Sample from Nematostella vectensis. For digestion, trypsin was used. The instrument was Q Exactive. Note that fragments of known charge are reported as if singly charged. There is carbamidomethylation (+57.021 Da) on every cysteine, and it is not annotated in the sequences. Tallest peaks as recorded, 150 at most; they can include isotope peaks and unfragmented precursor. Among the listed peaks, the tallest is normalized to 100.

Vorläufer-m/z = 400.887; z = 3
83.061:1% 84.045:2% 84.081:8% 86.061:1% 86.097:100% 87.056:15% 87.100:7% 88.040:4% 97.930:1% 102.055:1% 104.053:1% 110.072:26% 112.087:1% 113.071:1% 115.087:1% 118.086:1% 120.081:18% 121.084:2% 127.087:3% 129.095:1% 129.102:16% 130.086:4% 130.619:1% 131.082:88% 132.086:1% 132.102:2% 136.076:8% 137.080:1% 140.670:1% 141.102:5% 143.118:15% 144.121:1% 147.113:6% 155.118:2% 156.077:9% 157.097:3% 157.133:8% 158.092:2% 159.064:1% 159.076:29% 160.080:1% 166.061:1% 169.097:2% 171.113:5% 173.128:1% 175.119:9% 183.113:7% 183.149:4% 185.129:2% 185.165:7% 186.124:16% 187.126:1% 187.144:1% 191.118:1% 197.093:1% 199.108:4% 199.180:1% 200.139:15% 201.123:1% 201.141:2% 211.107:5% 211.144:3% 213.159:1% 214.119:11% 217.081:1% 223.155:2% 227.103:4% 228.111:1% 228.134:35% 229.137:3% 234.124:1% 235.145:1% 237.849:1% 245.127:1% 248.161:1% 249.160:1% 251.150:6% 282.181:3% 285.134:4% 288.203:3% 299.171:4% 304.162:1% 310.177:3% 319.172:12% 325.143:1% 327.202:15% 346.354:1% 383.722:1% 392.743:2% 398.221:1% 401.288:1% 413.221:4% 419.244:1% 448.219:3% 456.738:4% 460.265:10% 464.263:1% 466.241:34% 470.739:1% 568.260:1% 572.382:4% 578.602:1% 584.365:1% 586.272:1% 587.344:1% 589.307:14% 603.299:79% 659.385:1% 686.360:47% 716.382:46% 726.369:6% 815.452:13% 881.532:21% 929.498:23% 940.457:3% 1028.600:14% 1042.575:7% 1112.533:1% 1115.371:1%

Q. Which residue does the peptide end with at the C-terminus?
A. Arginine (R)

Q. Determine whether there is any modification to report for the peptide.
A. No, nothing to report.

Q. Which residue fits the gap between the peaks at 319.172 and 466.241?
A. The gap equals 147.069 and corresponds to phenylalanine (F), which has a residue mass of 147.068.

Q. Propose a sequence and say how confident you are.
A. SALNVIHFGSR
Match confidence: 99%

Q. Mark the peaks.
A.
86.097	imm(L/I)
87.056	imm(N)
87.100	imm(L/I) isotope
110.072	imm(H)
112.087	imm(R-NH3)
120.081	imm(F)
121.084	imm(F) isotope
131.082	a_2
132.086	a_2 isotope
157.133	internal-AL-CO
158.092	y_1-NH3
159.076	b_2
160.080	b_2 isotope
175.119	y_1
185.129	internal-AL
185.165	internal-VI-CO
186.124	internal-NV-CO
187.126	internal-NV-CO isotope
200.139	internal-LN-CO
201.141	internal-LN-CO isotope
213.159	internal-VI
214.119	internal-NV
223.155	internal-IH-CO
228.134	internal-LN
229.137	internal-LN isotope
245.127	y_2-NH3
251.150	internal-IH
285.134	internal-HF
299.171	internal-ALN
319.172	y_3
327.202	internal-LNV
398.221	internal-IHF
456.738	y_8-NH3 2+
464.263	internal-NVIH
466.241	y_4
586.272	y_5-NH3
603.299	y_5
716.382	y_6
815.452	y_7
929.498	y_8
1042.575	y_9

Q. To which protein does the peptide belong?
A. Alpha-N-acetylglucosaminidase (NEMVEDRAFT_v1g89359, A7RQ06), residues 525 to 535.